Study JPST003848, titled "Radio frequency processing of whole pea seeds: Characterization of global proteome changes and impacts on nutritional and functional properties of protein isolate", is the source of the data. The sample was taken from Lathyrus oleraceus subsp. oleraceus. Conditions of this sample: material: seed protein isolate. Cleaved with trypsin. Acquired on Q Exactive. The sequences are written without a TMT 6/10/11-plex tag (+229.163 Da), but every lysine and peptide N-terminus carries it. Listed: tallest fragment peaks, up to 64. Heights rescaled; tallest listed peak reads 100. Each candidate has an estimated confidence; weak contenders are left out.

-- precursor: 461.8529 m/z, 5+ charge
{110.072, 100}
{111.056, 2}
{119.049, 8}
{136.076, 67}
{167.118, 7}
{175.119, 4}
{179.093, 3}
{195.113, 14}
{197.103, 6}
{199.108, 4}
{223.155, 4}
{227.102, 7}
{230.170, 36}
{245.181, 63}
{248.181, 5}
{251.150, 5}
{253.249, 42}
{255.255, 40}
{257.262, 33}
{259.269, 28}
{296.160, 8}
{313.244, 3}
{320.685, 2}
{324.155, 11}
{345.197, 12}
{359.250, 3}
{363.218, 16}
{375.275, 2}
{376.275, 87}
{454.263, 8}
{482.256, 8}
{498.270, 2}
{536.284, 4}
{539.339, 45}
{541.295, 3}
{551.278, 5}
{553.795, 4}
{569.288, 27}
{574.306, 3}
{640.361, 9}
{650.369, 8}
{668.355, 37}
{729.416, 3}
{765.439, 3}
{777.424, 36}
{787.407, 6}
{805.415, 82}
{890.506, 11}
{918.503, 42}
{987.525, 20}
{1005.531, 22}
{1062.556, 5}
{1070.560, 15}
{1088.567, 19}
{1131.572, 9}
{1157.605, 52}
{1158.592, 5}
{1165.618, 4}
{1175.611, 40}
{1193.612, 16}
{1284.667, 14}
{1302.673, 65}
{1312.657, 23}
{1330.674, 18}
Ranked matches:
* DHSVHLSTSHLPPEYK | almost certain, 99%
Calculated mass: 2304.2268 Da
Mass error: +0.6 ppm
Explained intensity: 71%
Cleavages seen: 13 of 15
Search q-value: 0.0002
Protein's organism: Pisum sativum
Precursor neutral mass: 2304.228 Da
Identified fragments: 110.072 immonium H, 136.076 immonium Y, 167.118 int(PP-CO), 195.113 int(PP), 199.108 int(PE-CO), 223.155 int(HL-CO), 227.102 int(PE), 230.170 whole tag, 251.150 int(HL), 324.155 int(PPE), 345.197 b1, 359.250 y1-NH3, 376.275 y1, 454.263 a2, 482.256 b2, 539.339 y2, 541.295 a3, 551.278 b3-H2O, 553.795 b8++, 569.288 b3, 640.361 a4, 650.369 y3-H2O, 668.355 b4, 765.439 y4, 777.424 a5, 787.407 b5-H2O, 805.415 b5, 890.506 a6, 918.503 b6, 987.525 b7-H2O, 1005.531 b7, 1088.567 b8-H2O, 1165.618 a9, 1175.611 b9-H2O, 1193.612 b9, 1302.673 a10, 1312.657 b10-H2O, 1330.674 b10